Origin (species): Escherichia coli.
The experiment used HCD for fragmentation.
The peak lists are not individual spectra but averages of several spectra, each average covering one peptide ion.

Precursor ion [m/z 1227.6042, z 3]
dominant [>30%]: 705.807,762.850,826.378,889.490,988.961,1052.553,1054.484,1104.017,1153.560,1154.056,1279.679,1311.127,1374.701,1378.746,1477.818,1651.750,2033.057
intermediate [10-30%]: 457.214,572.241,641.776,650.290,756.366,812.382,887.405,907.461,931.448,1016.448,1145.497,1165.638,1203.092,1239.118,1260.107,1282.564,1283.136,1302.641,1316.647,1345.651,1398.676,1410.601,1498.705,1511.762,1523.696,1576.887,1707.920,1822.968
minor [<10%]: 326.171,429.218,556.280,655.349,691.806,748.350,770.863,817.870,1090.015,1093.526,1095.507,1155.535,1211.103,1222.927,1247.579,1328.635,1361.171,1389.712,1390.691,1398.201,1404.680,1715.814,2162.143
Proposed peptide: TPTTVWSTSVGSGIGNFYSNLHPALADNVVYAADR, low
Fragment assignments: 907.46 y8, 1093.53 y10 +AD, 1511.76 y14, 1239.12 y23 2+, 1311.13 y25 2+ +GS, 1374.70 b14, 1154.06 b22 2+, 1302.64 y25-NH3 2+